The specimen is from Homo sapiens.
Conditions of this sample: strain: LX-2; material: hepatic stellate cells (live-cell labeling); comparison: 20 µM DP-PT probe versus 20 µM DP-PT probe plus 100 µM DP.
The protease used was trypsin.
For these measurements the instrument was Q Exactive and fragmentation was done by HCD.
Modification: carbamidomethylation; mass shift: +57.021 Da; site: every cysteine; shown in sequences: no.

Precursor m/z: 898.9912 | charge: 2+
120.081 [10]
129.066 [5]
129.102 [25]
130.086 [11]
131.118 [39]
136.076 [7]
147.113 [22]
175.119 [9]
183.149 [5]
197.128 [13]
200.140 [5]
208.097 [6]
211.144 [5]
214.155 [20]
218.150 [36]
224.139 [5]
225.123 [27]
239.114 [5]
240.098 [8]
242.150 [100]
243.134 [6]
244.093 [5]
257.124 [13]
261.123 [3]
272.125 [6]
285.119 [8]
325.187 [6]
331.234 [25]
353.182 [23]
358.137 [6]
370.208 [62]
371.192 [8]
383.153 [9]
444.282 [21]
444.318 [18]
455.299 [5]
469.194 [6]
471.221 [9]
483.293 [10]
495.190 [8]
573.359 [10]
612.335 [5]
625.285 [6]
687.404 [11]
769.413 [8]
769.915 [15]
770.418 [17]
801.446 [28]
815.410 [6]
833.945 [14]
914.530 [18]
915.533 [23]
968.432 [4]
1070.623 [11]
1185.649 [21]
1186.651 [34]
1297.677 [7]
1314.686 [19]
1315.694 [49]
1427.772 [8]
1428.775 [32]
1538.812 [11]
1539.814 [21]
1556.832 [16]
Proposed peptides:
#1 LQQLEDK[+27.9949]LNNELLAK, 0.90
Mods: formylation on K7; Monoisotopic mass: 1795.9680 Da; Matched intensity: 59%; Bond coverage: 13 of 14; Species: Bos taurus; Order taken from the database: L1-Q2
Fragment annotation: 129.102 = y1-H2O, 130.086 = y1-NH3, 147.113 = y1, 200.140 = y2-H2O, 214.155 = a2, 218.150 = y2, 224.139 = b2-H2O, 225.123 = b2-NH3, 242.150 = b2, 243.134 = int LE, 244.093 = int NE, 257.124 = int QQ, 272.125 = int DK[+27.9949], 331.234 = y3, 353.182 = b3-NH3, 358.137 = int NNE, 370.208 = b3, 371.192 = int QLE, 444.318 = y4, 455.299 = a4, 471.221 = int LNNE, 483.293 = b4, 573.359 = y5, 612.335 = b5, 687.404 = y6, 769.413 = y13-H2O²⁺, 801.446 = y7, 914.530 = y8, 1070.623 = y9, 1185.649 = y10, 1314.686 = y11, 1427.772 = y12, 1538.812 = y13-NH3